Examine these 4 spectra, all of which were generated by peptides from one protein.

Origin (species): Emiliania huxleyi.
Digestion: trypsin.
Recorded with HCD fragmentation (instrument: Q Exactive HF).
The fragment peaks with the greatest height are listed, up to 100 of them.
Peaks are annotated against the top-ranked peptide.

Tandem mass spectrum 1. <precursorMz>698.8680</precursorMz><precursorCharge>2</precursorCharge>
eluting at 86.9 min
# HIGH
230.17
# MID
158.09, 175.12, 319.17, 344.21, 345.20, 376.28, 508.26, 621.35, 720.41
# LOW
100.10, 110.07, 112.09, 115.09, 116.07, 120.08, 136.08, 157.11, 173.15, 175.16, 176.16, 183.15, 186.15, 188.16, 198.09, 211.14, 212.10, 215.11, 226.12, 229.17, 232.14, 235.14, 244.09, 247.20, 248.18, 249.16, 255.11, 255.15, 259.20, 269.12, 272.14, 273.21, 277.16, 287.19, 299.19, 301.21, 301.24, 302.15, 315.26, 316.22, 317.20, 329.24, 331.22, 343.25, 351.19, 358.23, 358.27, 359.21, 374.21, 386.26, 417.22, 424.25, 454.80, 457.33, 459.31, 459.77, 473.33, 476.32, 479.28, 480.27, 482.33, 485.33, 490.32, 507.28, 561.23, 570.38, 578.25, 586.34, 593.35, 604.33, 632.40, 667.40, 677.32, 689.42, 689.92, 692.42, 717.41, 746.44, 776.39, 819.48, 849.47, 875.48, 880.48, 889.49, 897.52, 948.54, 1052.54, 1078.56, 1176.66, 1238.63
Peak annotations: Imm-R-NH3 (112.09); Imm-Y (136.08); y_1-H2O (157.11); y_1-NH3 (158.09); y_1 (175.12); y_2-NH3 (215.11); tag ion (230.17); y_2 (232.14); y_3-NH3 (302.15); a_1 (317.20); y_3 (319.17); b_1 (345.20); a_2 (480.27); b_2 (508.26); y_6-NH3 (561.23); y_6 (578.25); a_3 (593.35); b_3 (621.35); y_7 (677.32); a_4 (692.42); b_4 (720.41); y_8 (776.39); b_5 (819.48); y_10 (1052.54); b_8 (1078.56)
Possible sequences:
* [TMT6plex]-DYLVVGSDSGR, confident, 99%

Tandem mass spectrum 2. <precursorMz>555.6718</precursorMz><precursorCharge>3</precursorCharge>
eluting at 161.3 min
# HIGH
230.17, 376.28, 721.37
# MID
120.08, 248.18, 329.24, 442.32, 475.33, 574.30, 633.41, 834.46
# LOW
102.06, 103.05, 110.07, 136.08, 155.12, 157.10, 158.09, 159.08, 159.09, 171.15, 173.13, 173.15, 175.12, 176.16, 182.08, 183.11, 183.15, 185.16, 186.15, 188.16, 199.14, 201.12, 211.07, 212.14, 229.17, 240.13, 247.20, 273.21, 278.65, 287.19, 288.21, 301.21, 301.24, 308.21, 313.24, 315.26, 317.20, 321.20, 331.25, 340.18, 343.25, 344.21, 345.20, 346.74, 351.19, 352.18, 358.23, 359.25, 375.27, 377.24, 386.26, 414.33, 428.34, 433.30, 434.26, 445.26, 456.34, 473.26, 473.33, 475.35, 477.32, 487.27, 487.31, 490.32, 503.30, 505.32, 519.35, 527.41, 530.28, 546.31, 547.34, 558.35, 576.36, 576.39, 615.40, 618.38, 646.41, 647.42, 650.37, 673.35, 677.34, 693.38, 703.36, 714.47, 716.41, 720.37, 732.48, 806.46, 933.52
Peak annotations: Imm-E (102.06); Imm-F (120.08); internal VG (157.10); internal GT (159.08); internal VV-CO (171.15); internal TV-CO (173.13); internal TV-H2O (183.11); internal VV (199.14); internal TV (201.12); tag ion (230.17); b_1 (287.19); y_4-H2O 2+ (308.21); b_2 (344.21); y_5-NH3 2+ (358.23); y_1-NH3 (359.25); y_1 (376.28); a_3 (445.26); b_3 (473.26); y_2 (475.35); a_4 (546.31); b_4 (574.30); y_3 (576.39); y_4-H2O (615.40); y_4 (633.41); a_5 (693.38); b_5-H2O (703.36); y_5-H2O (714.47); b_5 (721.37); y_5 (732.48); a_6 (806.46); b_6 (834.46); b_7 (933.52)
Possible sequences:
* [TMT6plex]-GGETFIVVGTVK[TMT6plex], confident, 99%

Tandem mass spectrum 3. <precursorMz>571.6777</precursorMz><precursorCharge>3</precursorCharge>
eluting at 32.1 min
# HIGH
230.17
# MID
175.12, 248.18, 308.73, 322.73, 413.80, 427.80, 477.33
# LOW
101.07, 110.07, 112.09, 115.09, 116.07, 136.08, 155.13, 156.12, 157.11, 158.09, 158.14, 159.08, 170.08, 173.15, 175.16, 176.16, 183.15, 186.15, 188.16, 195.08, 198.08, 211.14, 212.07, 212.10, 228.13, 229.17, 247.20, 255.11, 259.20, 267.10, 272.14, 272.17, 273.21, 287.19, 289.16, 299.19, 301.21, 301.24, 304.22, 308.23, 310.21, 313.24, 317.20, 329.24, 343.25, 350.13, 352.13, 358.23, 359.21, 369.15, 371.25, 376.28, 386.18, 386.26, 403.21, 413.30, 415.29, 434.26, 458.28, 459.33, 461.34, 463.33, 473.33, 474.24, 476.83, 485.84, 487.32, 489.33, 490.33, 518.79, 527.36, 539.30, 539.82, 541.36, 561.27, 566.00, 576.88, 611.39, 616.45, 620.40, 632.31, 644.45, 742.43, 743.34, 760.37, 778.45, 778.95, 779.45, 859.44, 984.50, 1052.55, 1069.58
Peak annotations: Imm-Q (101.07); Imm-R-NH3 (112.09); y_1-H2O (157.11); y_1-NH3 (158.09); y_1 (175.12); tag ion (230.17); a_1 (259.20); y_2-NH3 (272.14); b_1 (287.19); y_2 (289.16); internal PIV (310.21); b_2 2+ (322.73); b_3 2+ (371.25); y_3-NH3 (386.18); y_3 (403.21); b_4 2+ (427.80); y_4 (474.24); b_5 2+ (477.33); b_6 2+ (541.36); y_5 (561.27); precursor-NH3 3+ (566.00); b_7 2+ (576.88); b_8-H2O 2+ (611.39); a_2 (616.45); b_8 2+ (620.40); y_6 (632.31); b_2 (644.45); y_7-NH3 (743.34); y_7 (760.37); y_8 (859.44); y_10-NH3 (1052.55); y_10 (1069.58)
Possible sequences:
* [TMT6plex]-GK[TMT6plex]PIVQASANNR, confident, 99%

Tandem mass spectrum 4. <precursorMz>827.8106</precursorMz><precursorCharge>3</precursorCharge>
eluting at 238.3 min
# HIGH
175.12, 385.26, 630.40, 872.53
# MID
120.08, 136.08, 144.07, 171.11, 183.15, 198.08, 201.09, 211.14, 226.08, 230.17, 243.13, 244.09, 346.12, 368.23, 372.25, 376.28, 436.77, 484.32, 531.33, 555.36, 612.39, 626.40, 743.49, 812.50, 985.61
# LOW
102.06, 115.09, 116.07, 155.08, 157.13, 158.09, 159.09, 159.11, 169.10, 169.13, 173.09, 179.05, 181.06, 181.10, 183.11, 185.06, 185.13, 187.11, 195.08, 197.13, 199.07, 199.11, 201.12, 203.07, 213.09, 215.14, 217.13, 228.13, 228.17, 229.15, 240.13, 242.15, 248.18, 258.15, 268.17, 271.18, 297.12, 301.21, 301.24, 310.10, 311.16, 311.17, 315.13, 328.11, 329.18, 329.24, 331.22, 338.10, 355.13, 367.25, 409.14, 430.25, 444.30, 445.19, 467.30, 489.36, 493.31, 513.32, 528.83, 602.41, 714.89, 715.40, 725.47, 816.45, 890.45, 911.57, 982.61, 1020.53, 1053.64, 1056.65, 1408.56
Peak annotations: Imm-E (102.06); internal LA-CO (157.13); y_1-NH3 (158.09); internal SV-CO (159.11); internal SV-H2O (169.10); internal VP-CO (169.13); internal AV (171.11); internal AE-CO (173.09); y_1 (175.12); internal LS-H2O (183.11); internal PL-CO (183.15); internal LA (185.13); internal SV (187.11); internal VP (197.13); internal AE (201.09); internal LS (201.12); internal PL (211.14); internal IE-CO (215.14); internal EN-H2O (226.08); tag ion (230.17); internal AVS-H2O (240.13); internal AAV (242.15); internal IE (243.13); internal EN (244.09); internal AVS (258.15); internal AVP (268.17); y_2-NH3 (271.18); internal AEN-H2O (297.12); internal AEN (315.13); internal AAVS (329.18); b_1 (331.22); y_3-H2O (367.25); y_3-NH3 (368.23); y_3 (385.26); b_2 (444.30); y_4-NH3 (467.30); y_4 (484.32); b_3-H2O (513.32); b_3 (531.33); y_5 (555.36); a_4 (602.41); b_4-H2O (612.39); y_6 (626.40); b_4 (630.40); y_7 (725.47); b_5 (743.49); y_8 (812.50); b_6 (872.53); y_9 (911.57); y_10 (982.61); b_7 (985.61); y_11 (1053.64); b_8 (1056.65)
Possible sequences:
* [TMT6plex]-TLSVIELAENEAAVSVAAVPLR, confident, 99%

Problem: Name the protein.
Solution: DNA damage-binding protein 1 (EMIHUDRAFT_421023, R1EZP8).

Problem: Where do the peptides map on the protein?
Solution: DYLVVGSDSGR (84-94), GKPIVQASANNR (561-572), TLSVIELAENEAAVSVAAVPLR (869-890), GGETFIVVGTVK (893-904).

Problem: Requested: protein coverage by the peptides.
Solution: 5% coverage, from 57 of 1211 residues.